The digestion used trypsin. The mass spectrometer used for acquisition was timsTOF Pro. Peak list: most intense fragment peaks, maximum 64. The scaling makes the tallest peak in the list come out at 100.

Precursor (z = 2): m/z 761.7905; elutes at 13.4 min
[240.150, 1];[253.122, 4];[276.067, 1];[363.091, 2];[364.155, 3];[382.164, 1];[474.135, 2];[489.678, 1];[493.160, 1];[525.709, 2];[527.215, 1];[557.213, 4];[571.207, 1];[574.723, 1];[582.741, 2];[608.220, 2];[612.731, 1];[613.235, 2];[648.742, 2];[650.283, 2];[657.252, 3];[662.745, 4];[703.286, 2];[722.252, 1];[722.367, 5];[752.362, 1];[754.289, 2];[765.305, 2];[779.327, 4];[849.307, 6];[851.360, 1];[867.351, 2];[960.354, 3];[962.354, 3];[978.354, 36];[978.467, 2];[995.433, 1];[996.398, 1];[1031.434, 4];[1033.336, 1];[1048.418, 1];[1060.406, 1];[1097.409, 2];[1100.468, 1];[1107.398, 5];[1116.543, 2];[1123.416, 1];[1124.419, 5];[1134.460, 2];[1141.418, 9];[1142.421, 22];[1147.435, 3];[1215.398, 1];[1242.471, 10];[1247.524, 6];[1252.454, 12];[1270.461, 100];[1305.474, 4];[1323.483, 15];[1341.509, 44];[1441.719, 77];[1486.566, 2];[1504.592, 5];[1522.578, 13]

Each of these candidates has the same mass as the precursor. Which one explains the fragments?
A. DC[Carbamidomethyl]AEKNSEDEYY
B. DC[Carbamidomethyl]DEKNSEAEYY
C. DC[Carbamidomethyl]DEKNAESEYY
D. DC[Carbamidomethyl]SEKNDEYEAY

D = DC[Carbamidomethyl]SEKNDEYEAY. The b and y ion matches total 3 for A, 6 for B, 4 for C and 13 for D.

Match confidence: very high
Peak assignments: b10 at 1270.461 | b11 at 1341.509 | b8 at 978.354 | b11-H2O at 1323.483 | p at 1522.578 | b10-H2O at 1252.454 | a10 at 1242.471 | b9 at 1141.418 | y10 at 1247.524 | b7 at 849.307 | y8 at 1031.434 | y2 at 253.122 | b11-NH3(2+) at 662.745 | b8-H2O at 960.354 | y3-H2O at 364.155 | b4-H2O at 474.135 | b3 at 363.091 | b9(2+) at 571.207 | y4-H2O at 527.215 | b8(2+) at 489.678 | y3 at 382.164 | b2 at 276.067 | b9-H2O at 1123.416